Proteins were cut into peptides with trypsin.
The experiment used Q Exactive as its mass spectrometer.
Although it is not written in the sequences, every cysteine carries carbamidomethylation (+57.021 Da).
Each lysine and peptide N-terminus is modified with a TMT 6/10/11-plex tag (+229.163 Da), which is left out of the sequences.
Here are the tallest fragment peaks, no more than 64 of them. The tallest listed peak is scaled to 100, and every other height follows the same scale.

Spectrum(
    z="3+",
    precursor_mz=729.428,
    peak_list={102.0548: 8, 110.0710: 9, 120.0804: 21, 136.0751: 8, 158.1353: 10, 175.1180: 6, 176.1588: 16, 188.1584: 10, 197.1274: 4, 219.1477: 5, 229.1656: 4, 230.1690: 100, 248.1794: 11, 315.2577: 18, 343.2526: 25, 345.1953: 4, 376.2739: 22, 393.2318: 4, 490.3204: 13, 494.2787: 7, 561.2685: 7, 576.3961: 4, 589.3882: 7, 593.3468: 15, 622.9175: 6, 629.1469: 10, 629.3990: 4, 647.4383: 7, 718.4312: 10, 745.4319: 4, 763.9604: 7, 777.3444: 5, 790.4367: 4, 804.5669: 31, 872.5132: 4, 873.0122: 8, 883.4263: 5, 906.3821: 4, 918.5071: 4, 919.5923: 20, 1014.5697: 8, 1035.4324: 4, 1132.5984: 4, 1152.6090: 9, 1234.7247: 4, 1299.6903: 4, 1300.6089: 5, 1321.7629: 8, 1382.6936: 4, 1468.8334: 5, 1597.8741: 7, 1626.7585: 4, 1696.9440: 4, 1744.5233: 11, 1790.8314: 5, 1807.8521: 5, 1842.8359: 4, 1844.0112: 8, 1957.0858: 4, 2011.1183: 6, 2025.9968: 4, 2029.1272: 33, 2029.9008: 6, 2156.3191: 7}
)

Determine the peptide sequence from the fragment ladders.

The 3+ precursor ion, m/z 729.428, has neutral mass 2185.262 Da.

y series, read from the C-terminus, beginning at water plus a proton (19.018):
y1 376.2739: +357.2561 = K(+229.16)
y3 804.5669: +428.2930 = tentatively A + K(+229.16), order unknown
y4 919.5923: +115.0254 = D
y(n) 1234.7247: +315.1324 = tentatively E + W, order unknown
y(n) 1321.7629: +87.0382 = S
y(n) 1468.8334: +147.0705 = F
y(n) 1597.8741: +129.0407 = E
y(n) 1696.9440: +99.0699 = V
y(n) 1844.0112: +147.0672 = F
Going from the last y ion to the whole peptide (MH+): 342.26 = L/I with the terminal +229.16

Reading from the N-terminal end, the b series starts at a proton (1.007):
b1 343.2526: +342.2453 = L/I with the terminal +229.16
b2 490.3204: +147.0678 = F
b3 589.3882: +99.0678 = V
b4 718.4312: +129.0430 = E
b(n) 1382.6936: +664.2624 = a gap that this step does not resolve
Final b -> MH+ less water: 785.57 = a gap that this step does not resolve

Sequence with mass gaps: LFVEFS<gap 315.1324>D<gap 428.2930>K. Each L may be isoleucine.

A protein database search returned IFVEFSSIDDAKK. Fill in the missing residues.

Gap 315.1324 -> SID (315.143)
Gap 428.2930 -> AK(tmt) (428.295)
Total: 2185.260 Da calculated, 2185.262 Da from the precursor.

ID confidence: 99%
Ions assigned: 102.0548 [Imm-E], 120.0804 [Imm-F], 230.1690 [cleaved tag], 315.2577 [a1], 343.2526 [b1], 376.2739 [y1], 490.3204 [b2], 589.3882 [b3], 718.4312 [b4], 790.4367 [y10-H2O²⁺], 804.5669 [y3], 919.5923 [y4], 1234.7247 [y7], 1321.7629 [y8], 1382.6936 [b10], 1468.8334 [y9], 1597.8741 [y10], 1696.9440 [y11], 1844.0112 [y12]